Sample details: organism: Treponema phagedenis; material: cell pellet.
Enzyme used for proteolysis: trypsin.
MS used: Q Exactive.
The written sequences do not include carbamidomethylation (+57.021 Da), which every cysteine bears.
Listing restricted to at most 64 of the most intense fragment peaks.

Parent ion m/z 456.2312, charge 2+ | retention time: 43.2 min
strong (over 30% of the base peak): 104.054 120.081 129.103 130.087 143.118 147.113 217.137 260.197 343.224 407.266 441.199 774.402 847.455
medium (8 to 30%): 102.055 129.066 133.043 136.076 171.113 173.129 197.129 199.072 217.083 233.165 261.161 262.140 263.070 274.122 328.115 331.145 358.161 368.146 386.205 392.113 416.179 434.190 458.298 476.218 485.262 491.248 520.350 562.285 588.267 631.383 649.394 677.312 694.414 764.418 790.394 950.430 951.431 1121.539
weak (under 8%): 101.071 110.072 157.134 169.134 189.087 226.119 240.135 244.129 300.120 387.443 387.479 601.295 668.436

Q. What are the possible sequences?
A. M(+15.99)DELFIK
Chance of being right: 99%

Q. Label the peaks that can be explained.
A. 102.055 (Imm-E) | 104.054 (Imm-M) | 120.081 (Imm-F) | 129.103 (y1-18) | 130.087 (y1-17) | 147.113 (y1) | 199.072 (b2-64) | 260.197 (y2) | 263.070 (b2) | 328.115 (b3-64) | 358.161 (int DEL) | 392.113 (b3) | 407.266 (y3) | 441.199 (b4-64) | 520.350 (y4) | 588.267 (b5-64) | 631.383 (y5-18) | 649.394 (y5) | 764.418 (y6)
Likely also present: MLGLCLDKGDDK [z=3] - 262.140 (y2) | 434.190 (y4) | 562.285 (y5) | 677.312 (y6) | 790.394 (y7) | 950.430 (y8)